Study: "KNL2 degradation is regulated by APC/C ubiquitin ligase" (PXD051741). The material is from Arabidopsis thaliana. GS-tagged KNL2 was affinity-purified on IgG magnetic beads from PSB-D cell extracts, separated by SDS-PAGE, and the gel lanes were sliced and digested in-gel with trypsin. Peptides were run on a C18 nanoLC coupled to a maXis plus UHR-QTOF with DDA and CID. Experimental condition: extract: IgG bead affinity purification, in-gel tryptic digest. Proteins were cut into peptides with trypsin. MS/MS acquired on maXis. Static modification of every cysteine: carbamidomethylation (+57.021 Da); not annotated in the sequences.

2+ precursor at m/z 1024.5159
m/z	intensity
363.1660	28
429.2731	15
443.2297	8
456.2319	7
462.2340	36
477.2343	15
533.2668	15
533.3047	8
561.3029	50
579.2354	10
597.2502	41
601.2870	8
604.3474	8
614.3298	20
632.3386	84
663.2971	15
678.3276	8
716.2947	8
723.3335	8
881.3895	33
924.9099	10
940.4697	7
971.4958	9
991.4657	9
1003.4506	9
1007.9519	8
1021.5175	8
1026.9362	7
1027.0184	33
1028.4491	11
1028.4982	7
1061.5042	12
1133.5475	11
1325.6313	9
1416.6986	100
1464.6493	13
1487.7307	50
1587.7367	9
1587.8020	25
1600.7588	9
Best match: SQFVVAPVSAASQLDASDQK, 90%
Modifications: none | Calculated monoisotopic mass: 2047.0222 Da | Precursor error: -2.4 ppm | Bond coverage: 8 of 19 | Neutral mass: 2047.017 Da | Residues the ladder does not order: S1-F3, P7-S9, S12-L14, D15-A16, S17-K20
Explained peaks:
- 363.1660: b_3
- 462.2340: b_4
- 477.2343: y_4
- 533.3047: a_5
- 561.3029: b_5
- 604.3474: a_6
- 614.3298: b_6-H2O
- 632.3386: b_6
- 663.2971: y_6
- 991.4657: y_9
- 1133.5475: y_11
- 1416.6986: y_14
- 1487.7307: y_15